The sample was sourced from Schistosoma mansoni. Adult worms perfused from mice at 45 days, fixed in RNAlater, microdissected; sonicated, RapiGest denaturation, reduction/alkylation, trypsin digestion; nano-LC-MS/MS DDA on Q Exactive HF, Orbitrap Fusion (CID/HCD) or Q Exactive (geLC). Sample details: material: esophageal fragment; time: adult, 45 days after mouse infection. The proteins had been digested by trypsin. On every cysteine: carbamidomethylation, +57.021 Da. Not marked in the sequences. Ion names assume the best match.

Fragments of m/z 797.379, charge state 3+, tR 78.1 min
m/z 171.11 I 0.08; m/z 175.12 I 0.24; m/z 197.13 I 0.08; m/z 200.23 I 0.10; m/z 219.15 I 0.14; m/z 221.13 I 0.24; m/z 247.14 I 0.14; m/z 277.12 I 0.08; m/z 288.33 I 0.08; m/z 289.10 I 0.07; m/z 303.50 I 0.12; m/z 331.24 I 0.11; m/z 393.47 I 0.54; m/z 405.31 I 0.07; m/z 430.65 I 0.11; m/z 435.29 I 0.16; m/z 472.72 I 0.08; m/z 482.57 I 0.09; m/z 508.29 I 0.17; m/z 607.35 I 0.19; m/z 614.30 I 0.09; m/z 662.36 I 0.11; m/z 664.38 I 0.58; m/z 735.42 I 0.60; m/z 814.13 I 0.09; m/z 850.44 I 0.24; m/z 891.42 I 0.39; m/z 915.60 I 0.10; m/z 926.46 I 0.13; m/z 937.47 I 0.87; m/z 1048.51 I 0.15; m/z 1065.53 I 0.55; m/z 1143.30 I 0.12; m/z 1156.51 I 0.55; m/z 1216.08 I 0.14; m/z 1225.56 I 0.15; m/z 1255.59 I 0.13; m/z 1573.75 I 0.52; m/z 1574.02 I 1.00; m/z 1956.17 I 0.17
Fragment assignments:
* 175.12 = y1
* 508.29 = y4
* 607.35 = y5
* 664.38 = y6
* 735.42 = y7
* 850.44 = y8
* 937.47 = y9
* 1065.53 = y10
* 1225.56 = y11
* 1048.51 = y10-NH3
* 221.13 = a2
* 171.11 = int GL
* 219.15 = int FV-CO
* 247.14 = int FV
* 277.12 = int EF
* 289.10 = int CQ
ID: TFGQGLEFVWCQSDAGVYAVR
Probability correct: 0.90
Formula: C108H156N28O32S
Calculated monoisotopic mass: 2389.1161 Da
Share of listed intensity explained: 47%
Cleavages seen: 9 of 20
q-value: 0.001
Protein match: Beta'-coat protein (A0A3Q0KCM5)
Protein's organism: Schistosoma mansoni
Observed mass: 2389.115 Da
Residues whose order the peaks leave open: T1-W10, Y18-V20